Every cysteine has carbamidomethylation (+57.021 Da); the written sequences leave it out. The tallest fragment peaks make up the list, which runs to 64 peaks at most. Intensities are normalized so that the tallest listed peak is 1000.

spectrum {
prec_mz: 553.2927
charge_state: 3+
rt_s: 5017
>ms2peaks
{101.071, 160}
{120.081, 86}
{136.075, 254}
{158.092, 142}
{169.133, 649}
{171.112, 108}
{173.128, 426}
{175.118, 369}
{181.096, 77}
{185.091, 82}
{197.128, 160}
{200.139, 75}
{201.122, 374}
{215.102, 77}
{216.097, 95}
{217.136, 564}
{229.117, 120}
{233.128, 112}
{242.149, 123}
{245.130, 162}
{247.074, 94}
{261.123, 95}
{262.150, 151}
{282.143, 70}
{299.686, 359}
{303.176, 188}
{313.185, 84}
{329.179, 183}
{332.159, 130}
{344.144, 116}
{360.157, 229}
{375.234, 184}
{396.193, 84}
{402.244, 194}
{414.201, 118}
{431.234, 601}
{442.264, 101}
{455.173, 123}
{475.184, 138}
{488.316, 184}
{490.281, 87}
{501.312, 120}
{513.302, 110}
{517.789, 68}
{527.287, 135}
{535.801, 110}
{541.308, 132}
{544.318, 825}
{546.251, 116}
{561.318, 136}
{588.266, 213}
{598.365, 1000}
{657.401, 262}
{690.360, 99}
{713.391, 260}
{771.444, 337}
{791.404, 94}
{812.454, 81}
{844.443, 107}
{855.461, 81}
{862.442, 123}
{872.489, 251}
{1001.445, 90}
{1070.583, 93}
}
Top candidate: LMDLDPTTNLLQQR
Probability: 0.99
PTMs: none; Elemental formula: C70H120N20O24S; Theoretical neutral mass: 1656.8505 Da; Matched intensity: 41%; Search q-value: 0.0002; Residues whose order the peaks leave open: L1-M2, L4-D5, P6-T7
Assignments: 101.071 (immonium Q) | 158.092 (y(1)-NH3) | 175.118 (y(1)) | 217.136 (a(2)) | 245.130 (b(2)) | 303.176 (y(2)) | 332.159 (a(3)) | 344.144 (int(DLD)) | 360.157 (b(3)) | 431.234 (y(3)) | 475.184 (int(MDLD)) | 527.287 (y(4)-NH3) | 535.801 (y(9) 2+) | 544.318 (y(4)) | 588.266 (b(5)) | 657.401 (y(5)) | 771.444 (y(6)) | 855.461 (y(7)-NH3) | 872.489 (y(7)) | 1070.583 (y(9))
Likely co-fragmented peptide: SIQLAPYAVDPVLNR, charge 3, m/z 552.64; its peaks: 201.122 (b(2)) | 329.179 (b(3)) | 402.244 (y(3)) | 442.264 (b(4)) | 501.312 (y(4)) | 513.302 (b(5)) | 598.365 (y(5)) | 713.391 (y(6)) | 812.454 (y(7))

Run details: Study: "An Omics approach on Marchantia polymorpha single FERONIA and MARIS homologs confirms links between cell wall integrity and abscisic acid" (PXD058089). The sample material stems from Marchantia polymorpha. Recorded for this sample: run type: fraction series; material: thallus with rhizoids; pooled conditions: Tak-1, Tak-2, Mpfer-1, Mpmri-1; extract: strong cation exchange fractionation; fraction: SCX fraction 6. Protein cleavage by trypsin. Tandem mass spectra were obtained on Q Exactive Plus by means of HCD fragmentation.